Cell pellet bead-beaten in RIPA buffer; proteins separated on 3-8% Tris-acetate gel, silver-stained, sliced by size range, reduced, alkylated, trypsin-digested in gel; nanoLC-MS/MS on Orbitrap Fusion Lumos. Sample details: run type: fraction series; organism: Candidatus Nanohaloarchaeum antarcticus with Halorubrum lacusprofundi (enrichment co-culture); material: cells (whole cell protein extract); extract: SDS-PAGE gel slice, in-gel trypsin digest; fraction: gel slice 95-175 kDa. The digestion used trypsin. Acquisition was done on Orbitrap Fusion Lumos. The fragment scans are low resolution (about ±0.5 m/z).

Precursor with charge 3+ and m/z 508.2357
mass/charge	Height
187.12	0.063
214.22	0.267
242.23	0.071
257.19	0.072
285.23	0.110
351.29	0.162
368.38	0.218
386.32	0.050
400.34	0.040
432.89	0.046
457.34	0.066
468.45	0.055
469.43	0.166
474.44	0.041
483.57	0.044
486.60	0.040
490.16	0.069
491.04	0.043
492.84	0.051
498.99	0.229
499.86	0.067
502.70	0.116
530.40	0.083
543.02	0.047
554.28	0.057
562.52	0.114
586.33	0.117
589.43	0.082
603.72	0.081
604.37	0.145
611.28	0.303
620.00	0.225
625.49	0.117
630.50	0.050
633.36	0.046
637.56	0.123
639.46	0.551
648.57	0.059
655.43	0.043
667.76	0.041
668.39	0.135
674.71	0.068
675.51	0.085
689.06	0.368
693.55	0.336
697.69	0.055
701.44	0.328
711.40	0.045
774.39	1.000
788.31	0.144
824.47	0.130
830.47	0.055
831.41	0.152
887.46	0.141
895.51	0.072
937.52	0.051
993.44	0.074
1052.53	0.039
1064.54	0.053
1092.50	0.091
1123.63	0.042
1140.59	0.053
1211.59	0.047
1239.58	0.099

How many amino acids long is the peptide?
13 residues.

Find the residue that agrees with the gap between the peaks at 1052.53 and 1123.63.
The gap is 71.10, which matches alanine (A), residue mass 71.04.

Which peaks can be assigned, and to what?
368.38	y6 2+
937.52	y8 +SD
469.43	y8 2+
1052.53	y9 +D
1123.63	y10 +A
562.52	y10 2+
620.00	y11 2+ +D
693.55	y12 2+ +F
285.23	b2 +HF
400.34	b3 +D
586.33	b5 +AD
788.31	b7 +SD
530.40	b9 2+ +DR
603.72	b10 2+ +F
639.46	b11 2+ +A
689.06	b12 2+ +V
257.19	a2
502.70	prec-H2O 3+

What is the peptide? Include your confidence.
HFDADSDDRFAVK
Match probability: 0.99

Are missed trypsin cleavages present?
missed=1; after R9.

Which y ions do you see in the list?
y6, y8, y9, y10, y11 and y12.

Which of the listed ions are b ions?
b2, b3, b5, b7, b9, b10, b11 and b12.